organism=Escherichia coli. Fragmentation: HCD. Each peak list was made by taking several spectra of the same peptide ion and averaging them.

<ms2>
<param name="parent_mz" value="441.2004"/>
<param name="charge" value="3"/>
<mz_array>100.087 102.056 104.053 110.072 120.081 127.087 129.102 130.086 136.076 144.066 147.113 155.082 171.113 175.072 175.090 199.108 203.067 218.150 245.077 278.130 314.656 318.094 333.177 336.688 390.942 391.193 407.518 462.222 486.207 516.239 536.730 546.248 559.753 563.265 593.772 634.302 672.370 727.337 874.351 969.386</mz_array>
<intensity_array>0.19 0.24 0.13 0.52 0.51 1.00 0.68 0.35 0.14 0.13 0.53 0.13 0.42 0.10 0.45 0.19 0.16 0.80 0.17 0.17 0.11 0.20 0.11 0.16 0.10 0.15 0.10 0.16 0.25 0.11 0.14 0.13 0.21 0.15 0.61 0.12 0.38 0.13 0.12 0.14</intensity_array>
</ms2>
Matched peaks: 147.113: y1+, 218.150: y2+, 333.177: y3+, 462.222: y4+, 563.265: y5+, 634.302: y6+, 546.248: y10++, 407.518: y11+++, 129.102: y1-H2O+, 130.086: y1-NH3+, 278.130: b5-H2O++, 486.207: b9-H2O++, 102.056: immonium E
Top candidate: TP[Dioxidation]GREDATEDAK
Match probability: 0.99
Other candidates: none in contention
Calculated monoisotopic mass: 1320.5794 Da; Share of listed intensity explained: 36%; Backbone bonds with an ion: 8 of 11; Stretches of unproven order: G3-D6